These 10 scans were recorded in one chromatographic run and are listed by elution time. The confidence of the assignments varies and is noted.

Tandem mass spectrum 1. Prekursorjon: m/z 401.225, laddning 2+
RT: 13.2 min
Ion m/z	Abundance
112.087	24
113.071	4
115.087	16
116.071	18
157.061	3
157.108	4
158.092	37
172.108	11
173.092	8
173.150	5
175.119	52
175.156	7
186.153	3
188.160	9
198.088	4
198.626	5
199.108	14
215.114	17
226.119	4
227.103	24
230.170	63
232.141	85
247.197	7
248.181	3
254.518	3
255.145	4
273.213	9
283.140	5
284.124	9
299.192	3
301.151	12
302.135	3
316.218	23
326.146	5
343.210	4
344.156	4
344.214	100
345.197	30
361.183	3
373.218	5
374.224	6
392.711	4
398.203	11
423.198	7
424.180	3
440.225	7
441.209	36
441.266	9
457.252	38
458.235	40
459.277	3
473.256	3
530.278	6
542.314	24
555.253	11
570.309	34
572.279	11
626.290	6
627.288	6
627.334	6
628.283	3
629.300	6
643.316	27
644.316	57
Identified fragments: nothing assigned
Candidate: unknown
Measured neutral mass: 800.435 Da

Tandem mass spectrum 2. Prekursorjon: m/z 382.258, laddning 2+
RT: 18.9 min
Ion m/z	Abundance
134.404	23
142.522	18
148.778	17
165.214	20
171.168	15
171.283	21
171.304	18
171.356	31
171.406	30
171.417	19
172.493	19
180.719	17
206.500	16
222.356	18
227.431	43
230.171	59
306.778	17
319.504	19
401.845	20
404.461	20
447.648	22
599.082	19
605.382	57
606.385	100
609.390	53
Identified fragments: nothing assigned
Candidate: unassigned
Measured neutral mass: 762.501 Da

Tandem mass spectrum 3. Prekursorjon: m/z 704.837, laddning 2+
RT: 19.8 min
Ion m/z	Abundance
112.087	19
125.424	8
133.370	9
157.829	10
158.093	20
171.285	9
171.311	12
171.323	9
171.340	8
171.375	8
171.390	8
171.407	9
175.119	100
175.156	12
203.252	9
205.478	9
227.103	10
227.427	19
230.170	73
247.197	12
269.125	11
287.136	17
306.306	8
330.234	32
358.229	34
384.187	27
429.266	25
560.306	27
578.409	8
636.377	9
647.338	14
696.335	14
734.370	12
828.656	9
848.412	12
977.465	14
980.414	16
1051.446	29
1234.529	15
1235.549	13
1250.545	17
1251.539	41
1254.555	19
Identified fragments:
- 175.119: y1 +R
- 980.414: y8
- 1051.446: y9 +A
- 358.229: b1 +(tmt)-Q
- 429.266: b2 +A
- 560.306: b3 +M
- 647.338: b4 +S
- 734.370: b5 +S
- 848.412: b6 +N
- 977.465: b7 +E
- 158.093: y1-NH3
- 287.136: y2-NH3
- 330.234: a1
- 112.087: Imm-R-NH3
- 230.170: whole tag
Candidate: (tmt)-QAMSSNEQER
ID confidence: very likely
Formula: C52[13C]4H94N17[15N]O22S
Calculated monoisotopic mass: 1407.6615 Da
Intensity explained: 56%
Source protein: Fanconi anemia group B protein (FANCB, Q8NB91)
Protein's organism: Homo sapiens
Measured neutral mass: 1407.659 Da

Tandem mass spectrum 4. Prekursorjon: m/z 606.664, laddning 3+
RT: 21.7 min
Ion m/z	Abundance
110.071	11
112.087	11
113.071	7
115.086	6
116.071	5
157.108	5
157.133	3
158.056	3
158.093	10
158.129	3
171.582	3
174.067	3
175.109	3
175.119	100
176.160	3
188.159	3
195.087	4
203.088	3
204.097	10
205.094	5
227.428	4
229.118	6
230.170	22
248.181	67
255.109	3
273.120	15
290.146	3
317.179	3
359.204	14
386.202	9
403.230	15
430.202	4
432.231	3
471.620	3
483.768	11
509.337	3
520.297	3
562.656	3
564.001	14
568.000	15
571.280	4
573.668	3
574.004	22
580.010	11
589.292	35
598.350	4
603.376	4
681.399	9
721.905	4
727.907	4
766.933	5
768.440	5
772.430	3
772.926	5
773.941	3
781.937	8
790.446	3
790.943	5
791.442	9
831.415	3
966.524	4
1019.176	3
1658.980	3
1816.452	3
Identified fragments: nothing assigned
Candidate: no confident match
Measured neutral mass: 1816.970 Da

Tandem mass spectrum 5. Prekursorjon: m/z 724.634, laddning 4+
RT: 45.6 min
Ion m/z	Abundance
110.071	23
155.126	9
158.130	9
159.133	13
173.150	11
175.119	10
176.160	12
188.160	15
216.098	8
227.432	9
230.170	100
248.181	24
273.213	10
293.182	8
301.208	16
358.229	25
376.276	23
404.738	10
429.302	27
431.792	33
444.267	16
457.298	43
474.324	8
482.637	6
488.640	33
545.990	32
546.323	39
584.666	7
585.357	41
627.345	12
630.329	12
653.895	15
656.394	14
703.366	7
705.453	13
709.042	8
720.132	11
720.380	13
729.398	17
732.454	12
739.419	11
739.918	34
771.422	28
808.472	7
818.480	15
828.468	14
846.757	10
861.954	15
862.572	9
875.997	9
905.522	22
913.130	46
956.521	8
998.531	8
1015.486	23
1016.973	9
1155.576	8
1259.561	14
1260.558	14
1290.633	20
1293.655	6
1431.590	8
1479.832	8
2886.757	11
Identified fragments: nothing assigned
Candidate: not identified
Measured neutral mass: 2894.507 Da

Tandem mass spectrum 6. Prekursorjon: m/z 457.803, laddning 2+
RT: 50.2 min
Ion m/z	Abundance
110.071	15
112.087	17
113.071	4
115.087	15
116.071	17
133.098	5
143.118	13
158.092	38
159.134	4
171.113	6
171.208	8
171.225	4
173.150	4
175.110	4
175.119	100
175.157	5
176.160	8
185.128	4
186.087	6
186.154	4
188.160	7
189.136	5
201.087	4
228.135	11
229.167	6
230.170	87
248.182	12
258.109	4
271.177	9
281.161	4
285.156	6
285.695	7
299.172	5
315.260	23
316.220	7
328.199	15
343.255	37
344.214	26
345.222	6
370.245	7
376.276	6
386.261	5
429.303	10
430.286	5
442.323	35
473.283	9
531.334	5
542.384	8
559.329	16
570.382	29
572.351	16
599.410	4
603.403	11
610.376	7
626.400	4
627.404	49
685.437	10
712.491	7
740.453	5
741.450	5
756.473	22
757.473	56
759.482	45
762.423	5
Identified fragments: nothing assigned
Candidate: no reliable match
Measured neutral mass: 913.591 Da

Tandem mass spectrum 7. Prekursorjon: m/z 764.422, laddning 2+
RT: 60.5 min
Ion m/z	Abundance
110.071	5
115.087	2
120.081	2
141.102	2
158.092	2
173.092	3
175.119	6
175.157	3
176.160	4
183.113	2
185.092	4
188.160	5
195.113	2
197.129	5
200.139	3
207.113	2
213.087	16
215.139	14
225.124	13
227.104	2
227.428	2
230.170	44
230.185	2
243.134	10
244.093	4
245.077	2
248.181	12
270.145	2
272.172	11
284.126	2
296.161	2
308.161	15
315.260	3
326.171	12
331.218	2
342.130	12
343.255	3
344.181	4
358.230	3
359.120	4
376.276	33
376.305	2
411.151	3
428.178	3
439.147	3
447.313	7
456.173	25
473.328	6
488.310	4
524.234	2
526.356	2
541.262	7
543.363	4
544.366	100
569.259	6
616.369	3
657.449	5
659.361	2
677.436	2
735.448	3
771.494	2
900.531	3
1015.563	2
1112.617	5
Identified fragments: nothing assigned
Candidate: unidentified
Measured neutral mass: 1526.829 Da

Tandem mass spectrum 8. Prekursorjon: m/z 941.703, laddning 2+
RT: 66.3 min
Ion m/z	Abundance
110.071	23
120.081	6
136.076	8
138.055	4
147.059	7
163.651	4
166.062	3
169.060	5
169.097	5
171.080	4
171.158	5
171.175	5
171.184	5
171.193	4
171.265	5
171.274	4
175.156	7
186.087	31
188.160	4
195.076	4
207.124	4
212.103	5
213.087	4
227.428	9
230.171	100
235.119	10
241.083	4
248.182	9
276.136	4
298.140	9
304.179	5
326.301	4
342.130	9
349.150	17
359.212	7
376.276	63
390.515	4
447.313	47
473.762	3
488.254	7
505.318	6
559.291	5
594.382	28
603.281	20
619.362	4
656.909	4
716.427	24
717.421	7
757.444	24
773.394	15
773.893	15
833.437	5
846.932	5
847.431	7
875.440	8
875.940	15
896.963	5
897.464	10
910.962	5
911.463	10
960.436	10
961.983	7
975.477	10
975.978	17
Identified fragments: nothing assigned
Candidate: unidentified
Measured neutral mass: 1881.391 Da

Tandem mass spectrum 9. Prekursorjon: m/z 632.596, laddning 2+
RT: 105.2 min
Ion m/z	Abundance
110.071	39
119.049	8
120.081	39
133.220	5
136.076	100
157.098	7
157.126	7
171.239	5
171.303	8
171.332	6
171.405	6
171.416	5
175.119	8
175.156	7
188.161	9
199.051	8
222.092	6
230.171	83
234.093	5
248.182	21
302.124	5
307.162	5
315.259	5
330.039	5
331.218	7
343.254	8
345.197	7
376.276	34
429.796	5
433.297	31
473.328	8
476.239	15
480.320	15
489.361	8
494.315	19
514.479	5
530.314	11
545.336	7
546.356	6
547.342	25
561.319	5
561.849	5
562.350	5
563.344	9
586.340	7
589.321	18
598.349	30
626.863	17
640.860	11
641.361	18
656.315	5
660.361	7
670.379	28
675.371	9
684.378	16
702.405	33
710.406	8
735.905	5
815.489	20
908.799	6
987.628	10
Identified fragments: nothing assigned
Candidate: none found
Measured neutral mass: 1263.177 Da

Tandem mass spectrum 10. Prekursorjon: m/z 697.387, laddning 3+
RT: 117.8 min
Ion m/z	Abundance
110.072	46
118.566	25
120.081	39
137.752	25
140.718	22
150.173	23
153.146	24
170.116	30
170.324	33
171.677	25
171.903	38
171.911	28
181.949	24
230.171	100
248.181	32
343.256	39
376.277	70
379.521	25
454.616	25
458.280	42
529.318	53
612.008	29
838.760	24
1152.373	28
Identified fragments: nothing assigned
Candidate: not identified
Measured neutral mass: 2089.139 Da

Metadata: Organism of origin: Homo sapiens. FASP trypsin digestion, 6-plex TMT labelling, HPLC peptide fractionation, TiO2 phosphopeptide enrichment; nano-LC (EASY-nLC 1000) C18 gradient with formic acid/acetonitrile, Orbitrap Exploris 480, DDA top-15 HCD. Sample details: strain: HUDEP2; material: cells; mixed conditions: wild type and HBB knockout. The protease used was trypsin. Fragmentation method: HCD.